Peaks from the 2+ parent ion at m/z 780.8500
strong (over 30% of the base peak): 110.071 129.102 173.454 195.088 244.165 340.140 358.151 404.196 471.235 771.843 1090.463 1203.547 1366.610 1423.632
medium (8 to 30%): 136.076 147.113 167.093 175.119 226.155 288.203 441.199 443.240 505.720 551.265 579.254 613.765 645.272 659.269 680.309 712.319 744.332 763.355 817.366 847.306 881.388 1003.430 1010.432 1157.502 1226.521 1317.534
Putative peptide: HGYISGEHEFC(cam)PK [very high, 99%]
Modifications: carbamidomethylation on C11
Formula: C69H97N19O21S
Theoretical neutral mass: 1559.6827 Da
Backbone bonds with an ion: 11 of 12
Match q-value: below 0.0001
Precursor neutral mass: 1559.685 Da
Fragment ions: Imm-H at 110.071 | y1-H2O at 129.102 | Imm-Y at 136.076 | y1 at 147.113 | a2 at 167.093 | b2 at 195.088 | y2-H2O at 226.155 | y2 at 244.165 | b3-H2O at 340.140 | b3 at 358.151 | y3 at 404.196 | b8²⁺ at 441.199 | a4 at 443.240 | b4 at 471.235 | b9²⁺ at 505.720 | y4 at 551.265 | b10²⁺ at 579.254 | b11²⁺ at 659.269 | y5 at 680.309 | y12²⁺ at 712.319 | b7 at 744.332 | parent-H2O²⁺ at 771.843 | y6 at 817.366 | b8 at 881.388 | y8 at 1003.430 | b9 at 1010.432 | y9 at 1090.463 | b10 at 1157.502 | y10 at 1203.547 | b11 at 1317.534 | y11 at 1366.610 | y12 at 1423.632

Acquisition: The study's record names Sulfurospirillum multivorans and Sulfurospirillum cavolei NBRC 109482. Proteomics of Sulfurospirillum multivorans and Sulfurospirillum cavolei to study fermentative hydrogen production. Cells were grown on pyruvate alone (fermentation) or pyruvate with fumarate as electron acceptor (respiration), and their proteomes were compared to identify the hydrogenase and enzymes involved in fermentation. Sample conditions: material: cells; extract: crude extract, short SDS gel cleanup. Digestion enzyme: trypsin. Acquisition details: instrument Orbitrap Fusion, fragmentation HCD.